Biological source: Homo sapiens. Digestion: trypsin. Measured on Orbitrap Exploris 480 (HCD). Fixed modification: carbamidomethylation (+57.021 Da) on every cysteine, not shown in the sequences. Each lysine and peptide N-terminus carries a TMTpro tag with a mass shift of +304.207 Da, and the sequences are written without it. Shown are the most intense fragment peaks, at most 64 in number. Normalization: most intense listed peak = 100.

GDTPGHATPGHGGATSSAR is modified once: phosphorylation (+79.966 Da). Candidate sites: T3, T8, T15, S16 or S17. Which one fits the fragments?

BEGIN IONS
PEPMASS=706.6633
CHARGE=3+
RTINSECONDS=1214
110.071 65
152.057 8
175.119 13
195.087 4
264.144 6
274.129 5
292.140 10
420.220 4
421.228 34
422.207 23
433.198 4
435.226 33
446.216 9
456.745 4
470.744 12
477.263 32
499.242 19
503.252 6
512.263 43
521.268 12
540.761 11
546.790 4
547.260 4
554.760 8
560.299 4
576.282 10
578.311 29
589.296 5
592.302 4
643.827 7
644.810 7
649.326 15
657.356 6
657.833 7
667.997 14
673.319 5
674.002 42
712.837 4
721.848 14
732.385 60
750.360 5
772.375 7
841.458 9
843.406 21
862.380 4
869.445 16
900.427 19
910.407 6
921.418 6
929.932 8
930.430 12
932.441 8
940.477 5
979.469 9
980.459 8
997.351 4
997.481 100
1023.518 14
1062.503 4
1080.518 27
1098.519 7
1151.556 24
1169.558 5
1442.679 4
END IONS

Modification at T8 explains b6 2+ at 435.226, b3 at 578.311 and b5 at 732.385; modification at T3 does not. The signal assigned to y9 2+ at 422.207, y9 at 843.406 and y11 at 997.481 is compatible with T8 and not with T15. y9 2+ at 422.207, y9 at 843.406 and y11 at 997.481 will fit T8 but will not fit S16. It is on T8, making the peptide GDTPGHAT(ph)PGHGGATSSAR.

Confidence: very strong
Identified fragments: 175.119 (y1), 420.220 (y4), 521.268 (y5), 592.302 (y6), 649.326 (y7), 843.406 (y9), 422.207 (y9 2+), 900.427 (y10), 997.481 (y11), 499.242 (y11 2+), 477.263 (b2), 578.311 (b3), 732.385 (b5), 869.445 (b6), 435.226 (b6 2+), 940.477 (b7), 470.744 (b7 2+), 503.252 (y5-H2O), 979.469 (y11-H2O), 980.459 (y11-NH3), 1080.518 (y12-H3PO4), 540.761 (y12-H3PO4 2+), 1151.556 (y13-H3PO4), 576.282 (y13-H3PO4 2+), 644.810 (y14-H3PO4 2+), 673.319 (y15-H3PO4 2+), 1442.679 (y16-H3PO4), 721.848 (y16-H3PO4 2+), 772.375 (y17-H3PO4 2+), 560.299 (b3-H2O), 657.356 (b4-H2O), 1023.518 (b8-H3PO4), 512.263 (b8-H3PO4 2+), 589.296 (b10-H3PO4 2+), 657.833 (b11-H3PO4 2+), 674.002 (prec-H3PO4 3+), 195.087 (int(GH)), 292.140 (int(PGH)), 110.071 (immonium H)